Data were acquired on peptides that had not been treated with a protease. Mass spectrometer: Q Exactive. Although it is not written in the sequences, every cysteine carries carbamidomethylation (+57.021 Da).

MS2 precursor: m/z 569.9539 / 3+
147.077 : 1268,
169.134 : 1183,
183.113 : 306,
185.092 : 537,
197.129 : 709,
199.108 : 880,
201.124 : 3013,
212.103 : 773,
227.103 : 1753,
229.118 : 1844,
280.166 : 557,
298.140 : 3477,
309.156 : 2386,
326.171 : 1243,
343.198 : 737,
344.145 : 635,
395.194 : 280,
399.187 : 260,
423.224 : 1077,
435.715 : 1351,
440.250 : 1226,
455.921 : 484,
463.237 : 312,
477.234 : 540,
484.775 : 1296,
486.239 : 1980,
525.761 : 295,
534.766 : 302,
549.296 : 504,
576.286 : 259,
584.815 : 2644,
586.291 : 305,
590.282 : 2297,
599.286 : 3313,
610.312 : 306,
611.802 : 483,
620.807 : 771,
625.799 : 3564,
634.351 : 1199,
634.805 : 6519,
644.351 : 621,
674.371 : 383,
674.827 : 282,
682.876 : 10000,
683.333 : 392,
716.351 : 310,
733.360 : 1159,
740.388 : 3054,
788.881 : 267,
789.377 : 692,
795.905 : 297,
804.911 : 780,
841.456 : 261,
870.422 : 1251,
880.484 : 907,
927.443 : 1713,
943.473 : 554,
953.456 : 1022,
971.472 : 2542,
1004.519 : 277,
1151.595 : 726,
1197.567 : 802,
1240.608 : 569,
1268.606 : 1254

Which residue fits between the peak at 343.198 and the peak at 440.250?
Measured gap 97.052 versus residue mass 97.053: a match to proline (P).

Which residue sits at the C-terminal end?
That is leucine or isoleucine (L/I).

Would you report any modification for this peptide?
None.

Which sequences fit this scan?
EQRATFHTPEAPPNL - 99%

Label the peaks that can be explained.
199.108: int. TP, 212.103: int. PN, 227.103: int. PE, 229.118: y2-NH3, 298.140: int. PEA, 309.156: int. PPN, 326.171: y3-NH3, 343.198: y3, 395.194: int. PEAP, 399.187: int. TPEA, 423.224: y4-NH3, 435.715: b7++, 440.250: y4, 477.234: b8-H2O++, 486.239: b8++, 525.761: b9-H2O++, 534.766: b9++, 586.291: b5, 590.282: b10-H2O++, 599.286: b10++, 625.799: b11-H2O++, 634.805: b11++, 683.333: b12++, 733.360: b6, 788.881: b14++, 870.422: b7, 943.473: a8, 953.456: b8-H2O, 971.472: b8, 1197.567: b10, 1240.608: a11, 1268.606: b11

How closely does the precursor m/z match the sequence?
From the calculated m/z, 569.9532, an error of +1.3 ppm follows.

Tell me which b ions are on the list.
b5, b6, b7, b8, b9, b10, b11, b12 and b14.

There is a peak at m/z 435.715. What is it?
Identity of m/z 435.715: b7++ - the first 7 residues (EQRATFH), charge 2+.

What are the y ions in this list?
y3 and y4.